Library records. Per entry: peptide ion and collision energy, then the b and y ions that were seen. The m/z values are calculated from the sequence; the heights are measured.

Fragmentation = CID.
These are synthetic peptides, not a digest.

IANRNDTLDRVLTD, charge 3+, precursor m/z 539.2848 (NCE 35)
185.128 31 b2
235.092 216 y2
342.675 31 b6(2+)
348.177 41 y3
393.199 72 b7(2+)
416.232 31 y7(2+)
447.245 62 y4
449.741 113 b8(2+)
455.272 10 b4
466.756 21 y8(2+)
507.254 72 b9(2+)
524.269 103 y9(2+)
585.305 103 b10(2+)
603.346 41 y5
634.839 196 b11(2+)
659.341 21 y11(2+)
684.342 62 b6
691.381 855 b12(2+)
716.363 268 y12(2+)
718.373 206 y6
741.905 999 b13(2+)
751.882 113 y13(2+)
785.390 93 b7
831.457 113 y7
932.505 10 y8

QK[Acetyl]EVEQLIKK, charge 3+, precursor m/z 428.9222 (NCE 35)
147.113 70 y1
251.192 50 y4(2+)
264.145 10 b4(2+)
275.208 70 y2
299.171 30 b2
315.221 230 y5(2+)
328.666 50 b5(2+)
379.742 320 y6(2+)
388.292 260 y3
392.695 30 b6(2+)
429.276 90 y7(2+)
449.237 20 b7(2+)
493.798 999 y8(2+)
501.376 320 y4
527.282 80 b4
569.827 100 b9(2+)
578.850 130 y9(2+)
629.434 160 y5
656.325 100 b5
758.477 20 y6
784.384 60 b6
897.468 10 b7
1010.552 20 b8

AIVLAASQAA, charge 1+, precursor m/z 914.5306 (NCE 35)
468.318 40 b5
518.257 20 y6
539.355 150 b6
626.387 130 b7
631.341 20 y7
730.409 10 y8
754.446 320 b8
825.483 999 b9

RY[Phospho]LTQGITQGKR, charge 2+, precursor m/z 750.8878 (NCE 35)
303.214 10 y2
360.235 20 y3
488.294 50 y4
494.780 20 y9(2+)
513.222 10 b3
571.274 20 b9(2+)
589.342 80 y5
663.832 10 b11(2+)
672.837 30 y11(2+)
702.426 999 y6
742.328 490 b5
759.447 40 y7
799.350 20 b6
887.506 30 y8
912.434 70 b7
988.553 30 y9
1141.540 20 b9
1198.562 10 b10
1326.657 130 b11
1344.667 10 y11

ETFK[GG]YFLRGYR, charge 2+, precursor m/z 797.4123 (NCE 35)
338.182 30 y2
378.166 50 b3
395.204 250 y3
406.232 50 y6(2+)
487.764 30 y7(2+)
522.263 10 b7(2+)
551.305 40 y4
600.314 70 b8(2+)
608.833 60 y8(2+)
620.304 30 b4
628.825 10 b9(2+)
664.389 40 y5
682.367 110 y9(2+)
710.356 100 b10(2+)
732.891 999 y10(2+)
783.367 50 b5
811.457 30 y6
930.436 20 b6
974.521 60 y7
1043.520 30 b7
1199.621 220 b8
1216.659 10 y8
1256.642 40 b9
1419.706 210 b10

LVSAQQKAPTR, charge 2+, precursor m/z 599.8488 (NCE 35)
175.119 20 y1
213.160 40 b2
300.192 20 b3
371.229 10 b4
373.219 390 y3
414.738 50 y7(2+)
444.257 490 y4
450.257 120 y8(2+)
493.773 999 y9(2+)
499.287 40 b5
543.307 200 y10(2+)
572.352 240 y5
627.346 50 b6
700.410 240 y6
755.441 70 b7
826.478 230 b8
828.469 190 y7
899.506 70 y8
986.538 330 y9
1024.579 20 b10

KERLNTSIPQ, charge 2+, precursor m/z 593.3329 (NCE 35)
244.129 509 y2
258.145 40 b2
357.213 140 y3
414.246 10 b3
464.764 10 y8(2+)
471.772 50 b8(2+)
520.298 190 b9(2+)
529.285 30 y9(2+)
545.293 10 y5
641.373 10 b5
742.421 20 b6
829.453 170 b7
928.521 40 y8
942.537 999 b8
1039.589 450 b9
1057.564 30 y9

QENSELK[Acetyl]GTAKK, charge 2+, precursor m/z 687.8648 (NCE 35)
258.108 110 b2
275.208 80 y2
346.245 130 y3
372.151 60 b3
394.255 20 y7(2+)
447.293 110 y4
459.183 60 b4
502.293 90 y9(2+)
504.314 999 y5
515.246 10 b9(2+)
550.765 80 b10(2+)
559.314 869 y10(2+)
588.226 100 b5
614.812 340 b11(2+)
623.836 260 y11(2+)
674.420 549 y6
701.310 60 b6
787.504 689 y7
871.416 100 b7
916.546 260 y8
928.437 40 b8
1003.578 280 y9
1029.485 80 b9
1100.522 130 b10
1117.621 509 y10
1228.617 180 b11
1246.664 90 y11

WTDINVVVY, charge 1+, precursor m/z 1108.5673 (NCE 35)
403.161 30 b3
516.245 30 b4
593.329 20 y5
630.288 60 b5
706.413 20 y6
729.357 390 b6
828.425 829 b7
927.493 999 b8